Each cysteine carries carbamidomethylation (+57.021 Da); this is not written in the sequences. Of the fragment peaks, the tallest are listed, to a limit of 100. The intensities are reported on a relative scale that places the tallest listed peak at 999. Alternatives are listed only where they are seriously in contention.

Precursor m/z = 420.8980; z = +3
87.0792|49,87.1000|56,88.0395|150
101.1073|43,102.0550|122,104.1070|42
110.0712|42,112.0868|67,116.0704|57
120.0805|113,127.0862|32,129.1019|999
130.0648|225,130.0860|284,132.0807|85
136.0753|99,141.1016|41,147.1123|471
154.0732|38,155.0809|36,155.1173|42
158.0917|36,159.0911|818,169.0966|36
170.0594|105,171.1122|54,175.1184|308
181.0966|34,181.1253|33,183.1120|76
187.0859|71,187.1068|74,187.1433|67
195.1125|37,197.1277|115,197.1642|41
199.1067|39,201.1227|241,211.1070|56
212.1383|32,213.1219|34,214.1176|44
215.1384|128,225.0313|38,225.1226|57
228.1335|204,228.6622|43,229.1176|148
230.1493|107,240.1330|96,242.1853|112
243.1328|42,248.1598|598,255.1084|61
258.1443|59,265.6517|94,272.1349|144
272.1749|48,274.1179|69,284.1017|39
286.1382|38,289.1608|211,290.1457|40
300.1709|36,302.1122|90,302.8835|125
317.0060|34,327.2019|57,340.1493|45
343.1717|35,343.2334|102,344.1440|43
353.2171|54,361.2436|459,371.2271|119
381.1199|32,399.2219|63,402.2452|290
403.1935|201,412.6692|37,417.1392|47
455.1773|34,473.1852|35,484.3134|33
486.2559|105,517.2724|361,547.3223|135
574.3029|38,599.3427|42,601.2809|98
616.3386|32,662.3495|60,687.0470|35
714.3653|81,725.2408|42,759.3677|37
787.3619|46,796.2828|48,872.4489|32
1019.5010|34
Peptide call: LKELDDWLTK, probability 0.99
PTMs: none; Molecular formula: C58H93N13O18; Monoisotopic mass: 1259.6762 Da; Error: -3.2 ppm; Explained intensity: 49%; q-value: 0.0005; From protein: Dystrophin (Dmd, P11531); Organism: Mus musculus
Interpreted peaks: 147.1123: y1, 248.1598: y2, 361.2436: y3, 181.1253: y3^2+, 547.3223: y4, 662.3495: y5, 1019.5010: y8, 574.3029: y9^2+, 242.1853: b2, 371.2271: b3, 484.3134: b4, 599.3427: b5, 300.1709: b5^2+, 714.3653: b6, 129.1019: y1-H2O, 130.0860: y1-NH3, 230.1493: y2-H2O, 116.0704: y2-NH3^2+, 265.6517: y4-NH3^2+, 759.3677: y6-H2O, 872.4489: y7-H2O, 353.2171: b3-H2O, 343.2334: a3, 344.1440: internal LDD, 417.1392: internal DDW, 473.1852: internal ELDD, 486.2559: internal KELD, 88.0395: imm. D, 101.1073: imm. K, 102.0550: imm. E, 159.0911: imm. W

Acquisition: Source organism: Mus musculus. Heart lysates in RIPA buffer immunoprecipitated with anti-DBT, anti-MCCA or IgG on protein G beads; tryptic peptides analysed label-free by nanoLC C18 on Q Exactive HF, positive ESI, data-dependent acquisition. The sample: treatment: anti-MCCA antibody pull-down. For digestion, trypsin was used. Dissociation method: HCD.